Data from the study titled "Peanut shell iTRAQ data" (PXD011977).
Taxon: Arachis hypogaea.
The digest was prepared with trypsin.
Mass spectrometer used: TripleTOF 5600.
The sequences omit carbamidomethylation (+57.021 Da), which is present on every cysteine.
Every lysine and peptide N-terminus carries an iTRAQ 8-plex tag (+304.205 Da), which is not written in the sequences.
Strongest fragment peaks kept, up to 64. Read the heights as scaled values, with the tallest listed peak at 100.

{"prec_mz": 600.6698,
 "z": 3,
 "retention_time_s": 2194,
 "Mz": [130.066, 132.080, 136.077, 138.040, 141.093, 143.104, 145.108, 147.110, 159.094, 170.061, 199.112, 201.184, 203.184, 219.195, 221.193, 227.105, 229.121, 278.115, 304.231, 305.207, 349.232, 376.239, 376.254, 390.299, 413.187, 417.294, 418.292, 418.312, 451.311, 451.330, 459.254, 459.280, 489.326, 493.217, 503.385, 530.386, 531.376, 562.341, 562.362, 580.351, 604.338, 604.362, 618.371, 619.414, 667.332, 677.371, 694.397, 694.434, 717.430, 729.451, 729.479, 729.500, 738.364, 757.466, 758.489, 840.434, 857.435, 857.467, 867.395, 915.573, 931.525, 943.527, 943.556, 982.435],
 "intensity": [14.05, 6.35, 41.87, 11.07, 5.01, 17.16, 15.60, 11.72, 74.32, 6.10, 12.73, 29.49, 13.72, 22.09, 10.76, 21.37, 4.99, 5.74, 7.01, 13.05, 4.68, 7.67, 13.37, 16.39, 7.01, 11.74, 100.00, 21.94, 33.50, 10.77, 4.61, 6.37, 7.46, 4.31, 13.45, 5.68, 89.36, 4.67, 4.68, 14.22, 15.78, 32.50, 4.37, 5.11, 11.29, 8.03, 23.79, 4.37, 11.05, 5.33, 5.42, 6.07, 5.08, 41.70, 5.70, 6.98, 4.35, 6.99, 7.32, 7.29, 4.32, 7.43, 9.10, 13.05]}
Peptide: LLPEWYNEK (near certain)
PTMs: only the fixed ones; Molecular formula: C71[13C]14H130N18[15N]2O22; Precursor error: -11.3 ppm; Bond coverage: 7 of 8; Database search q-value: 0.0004; Observed mass: 1798.988 Da
Assignments: 136.077 (immonium Y), 159.094 (immonium W), 305.207 (intact tag), 390.299 (a1), 418.292 (b1), 451.311 (y1), 503.385 (a2), 531.376 (b2), 562.341 (y2-18), 580.351 (y2), 677.371 (y3-17), 694.397 (y3), 729.479 (a4), 757.466 (b4), 840.434 (y4-17), 857.467 (y4), 943.556 (b5)